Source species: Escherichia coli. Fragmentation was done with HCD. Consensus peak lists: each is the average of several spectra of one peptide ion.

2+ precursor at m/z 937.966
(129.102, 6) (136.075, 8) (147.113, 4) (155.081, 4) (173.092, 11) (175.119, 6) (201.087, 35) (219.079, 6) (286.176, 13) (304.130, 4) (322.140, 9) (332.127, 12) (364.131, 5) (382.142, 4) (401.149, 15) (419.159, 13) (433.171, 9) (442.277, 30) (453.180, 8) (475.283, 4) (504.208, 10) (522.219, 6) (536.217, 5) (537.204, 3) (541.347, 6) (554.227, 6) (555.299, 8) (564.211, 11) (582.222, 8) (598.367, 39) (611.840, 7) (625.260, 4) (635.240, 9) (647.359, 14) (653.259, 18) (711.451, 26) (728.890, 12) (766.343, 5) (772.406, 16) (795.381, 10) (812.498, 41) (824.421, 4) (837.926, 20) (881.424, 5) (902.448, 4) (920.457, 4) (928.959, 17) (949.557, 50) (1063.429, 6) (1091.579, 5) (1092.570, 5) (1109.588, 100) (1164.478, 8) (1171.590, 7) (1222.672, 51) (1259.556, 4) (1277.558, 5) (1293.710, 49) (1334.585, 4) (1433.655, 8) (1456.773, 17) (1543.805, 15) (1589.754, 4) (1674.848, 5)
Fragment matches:
y3 286.176
y4 442.277
y5 541.347
y6 598.367
y7 711.451
y8 812.498
y9 949.557
y9^2 475.283
y10 1109.588
y10^2 555.299
y11 1222.672
y11^2 611.840
y12 1293.710
y12^2 647.359
y13 1456.773
y13^2 728.890
y14 1543.805
y14^2 772.406
y15 1674.848
y15^2 837.926
y16^2 902.448
b2 201.087
b3 332.127
b4 419.159
b5 582.222
b6 653.259
b7 766.343
b9 1063.429
b10 1164.478
b11 1277.558
b12 1334.585
b13 1433.655
b14 1589.754
b14^2 795.381
y10-18 1091.579
y10-17 1092.570
b4-18 401.149
b5-18 564.211
b11-18 1259.556
a2 173.092
a3 304.130
a5 554.227
a6 625.260
precursor-18^2 928.959
PG internal 155.081
MS internal 219.079
SYA internal 322.140
MSY-18 internal 364.131
MSY internal 382.142
MSYA internal 453.180
Imm-Y 136.075
Potential peptides:
* AEMSYAIC[Carbamidomethyl]HTLGVRPGL, 0.99
Modified residues: carbamidomethylation on C8
Monoisotopic mass: 1873.9179 Da
Matched intensity: 91%
Bond coverage: 14 of 16
Taxon: Escherichia coli